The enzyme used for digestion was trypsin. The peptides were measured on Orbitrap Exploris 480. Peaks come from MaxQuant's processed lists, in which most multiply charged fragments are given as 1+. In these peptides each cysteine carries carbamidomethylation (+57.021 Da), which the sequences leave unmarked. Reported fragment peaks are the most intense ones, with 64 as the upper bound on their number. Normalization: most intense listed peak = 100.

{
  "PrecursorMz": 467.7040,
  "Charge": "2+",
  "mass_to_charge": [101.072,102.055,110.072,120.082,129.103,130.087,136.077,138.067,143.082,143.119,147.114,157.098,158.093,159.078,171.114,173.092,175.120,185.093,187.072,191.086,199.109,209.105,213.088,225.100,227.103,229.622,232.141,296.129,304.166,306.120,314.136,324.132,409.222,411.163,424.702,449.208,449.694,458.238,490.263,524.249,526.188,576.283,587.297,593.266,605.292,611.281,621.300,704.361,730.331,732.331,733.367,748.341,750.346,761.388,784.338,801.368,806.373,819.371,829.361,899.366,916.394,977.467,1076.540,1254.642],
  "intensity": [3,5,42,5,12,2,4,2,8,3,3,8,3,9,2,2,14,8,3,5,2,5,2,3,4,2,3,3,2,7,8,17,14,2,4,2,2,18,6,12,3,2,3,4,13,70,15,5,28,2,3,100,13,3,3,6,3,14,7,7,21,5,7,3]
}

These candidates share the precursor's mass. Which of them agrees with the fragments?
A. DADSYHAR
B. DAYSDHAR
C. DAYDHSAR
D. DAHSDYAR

Choice D, DAHSDYAR. b and y ions matched in the spectrum: 4 for A, 4 for B, 4 for C and 10 for D.

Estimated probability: 99%
Peak labels: 748.341: y6 | 611.281: y5 | 110.072: H immonium | 730.331: y6-H2O | 324.132: b3 | 819.371: y7 | 175.120: y1 | 409.222: y3 | 524.249: y4 | 159.078: a2 | 306.120: b3-H2O | 801.368: y7-H2O | 209.105: AH internal | 136.077: Y immonium | 593.266: y5-H2O | 225.100: HS internal | 158.093: y1-NH3 | 187.072: b2 | 526.188: b5 | 411.163: b4